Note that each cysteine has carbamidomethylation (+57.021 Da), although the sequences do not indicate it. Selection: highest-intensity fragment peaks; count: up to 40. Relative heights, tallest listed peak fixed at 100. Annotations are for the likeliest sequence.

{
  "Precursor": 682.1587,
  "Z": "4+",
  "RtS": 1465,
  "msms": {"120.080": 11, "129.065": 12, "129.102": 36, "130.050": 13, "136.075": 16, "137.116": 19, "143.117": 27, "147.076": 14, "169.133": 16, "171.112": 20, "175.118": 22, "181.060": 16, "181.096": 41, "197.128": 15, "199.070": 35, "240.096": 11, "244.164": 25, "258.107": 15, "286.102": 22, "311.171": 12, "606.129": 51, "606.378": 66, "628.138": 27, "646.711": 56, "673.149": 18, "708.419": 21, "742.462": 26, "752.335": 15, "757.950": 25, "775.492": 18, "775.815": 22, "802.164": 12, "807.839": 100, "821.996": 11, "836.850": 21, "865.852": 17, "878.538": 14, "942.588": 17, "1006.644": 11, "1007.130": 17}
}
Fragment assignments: y1 175.118 | internal PVN 311.171 | y20 4+ 606.129 | y20 4+ isotope 606.378 | y11 2+ 708.419 | y18 3+ 742.462 | y12 2+ 757.950 | y19 3+ 775.492 | y20 3+ 807.839 | y13 2+ 821.996 | y21 3+ 836.850 | y22 3+ 865.852 | y14 2+ 878.538 | y15 2+ 942.588 | y16 2+ 1006.644
Best match: [+43.0058]-SSSPVNVKKLKVSELKEELKKRR
How sure: 99%
Molecular formula: C118H213N37O36
Calculated mass: 2724.5974 Da
Matched intensity: 45%
Cleavages seen: 12 of 22
Protein: Heterogeneous nuclear ribonucleoprotein U (HNRNPU, Q00839)
Taxon: Homo sapiens
Neutral mass: 2724.606 Da
Order not shown by the fragments: N6-V7, S13-R22

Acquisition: The sample derives from Homo sapiens. The sample: material: primary proximal tubular epithelial cells; method: SILAC spike-in (heavy reference), Q Exactive. Peptides were fragmented with HCD.